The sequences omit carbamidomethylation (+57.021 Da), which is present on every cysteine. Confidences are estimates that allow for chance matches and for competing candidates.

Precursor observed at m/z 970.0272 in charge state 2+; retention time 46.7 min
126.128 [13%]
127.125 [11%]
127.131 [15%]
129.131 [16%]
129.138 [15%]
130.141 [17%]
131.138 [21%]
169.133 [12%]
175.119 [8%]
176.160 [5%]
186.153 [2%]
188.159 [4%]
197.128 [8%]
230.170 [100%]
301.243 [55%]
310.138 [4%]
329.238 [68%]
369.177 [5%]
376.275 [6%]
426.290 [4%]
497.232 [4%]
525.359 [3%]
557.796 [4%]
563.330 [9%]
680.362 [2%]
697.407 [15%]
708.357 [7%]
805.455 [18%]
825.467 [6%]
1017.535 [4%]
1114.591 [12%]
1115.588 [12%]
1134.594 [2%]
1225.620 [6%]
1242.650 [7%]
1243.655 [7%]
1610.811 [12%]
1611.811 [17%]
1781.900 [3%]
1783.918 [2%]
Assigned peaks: 175.119 -> y1, 557.796 -> y9^2, 563.330 -> y4, 680.362 -> b7-NH3, 805.455 -> y6, 1017.535 -> y8, 1114.591 -> y9, 1115.588 -> y9 isotope, 1225.620 -> y10-NH3, 1242.650 -> y10, 1243.655 -> y10 isotope, 1610.811 -> y14, 1611.811 -> y14 isotope
Plausible peptides:
* TKVPVGDQPPDIEFQIR (prob. 0.90)
Calculated monoisotopic mass: 1938.0211 Da; Mass error: +9.7 ppm; Cleavages seen: 7 of 16; Protein's organism: Homo sapiens

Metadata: Biological source: Homo sapiens. Experimental condition: strain: U1810; material: lung cancer cell line cells; time: 32 h after transfection; method: TMT-10plex, HiRIEF, Q Exactive. Fragmentation was done with HCD.